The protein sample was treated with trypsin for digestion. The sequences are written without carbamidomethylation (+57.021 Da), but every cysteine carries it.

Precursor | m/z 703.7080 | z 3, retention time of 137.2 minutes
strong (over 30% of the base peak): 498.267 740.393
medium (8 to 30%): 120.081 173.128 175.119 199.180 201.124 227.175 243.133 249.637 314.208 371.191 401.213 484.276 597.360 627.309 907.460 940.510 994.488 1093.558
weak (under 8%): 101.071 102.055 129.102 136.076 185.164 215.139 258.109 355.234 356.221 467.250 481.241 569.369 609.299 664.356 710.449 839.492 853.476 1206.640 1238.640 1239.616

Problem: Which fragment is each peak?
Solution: y1+ (175.12), y3+ (401.21), y4+ (498.27), y4++ (249.64), y5+ (627.31), y6+ (740.39), y7+ (853.48), y8+ (940.51), b2+ (227.18), b3+ (355.23), b4+ (484.28), b5+ (597.36), b6+ (710.45), b7+ (839.49), y4-NH3+ (481.24), y5-H2O+ (609.30), b4-NH3+ (467.25), b11-NH3+ (1239.62), a2+ (199.18), a5+ (569.37), int. EI-CO (215.14), int. EI (243.13), int. QE (258.11), int. EIL (356.22), int. LQE (371.19), imm. Q (101.07), imm. E (102.06)

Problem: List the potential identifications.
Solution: LLQEILENSESLLEPPER (confidence 0.99)
Apparently also in the isolation window: SLLVSGWWGFVR [z=2] - b2+ (201.12), b3+ (314.21), y5+ (664.36), y7+ (907.46), y8+ (994.49), y9+ (1093.56), y10+ (1206.64)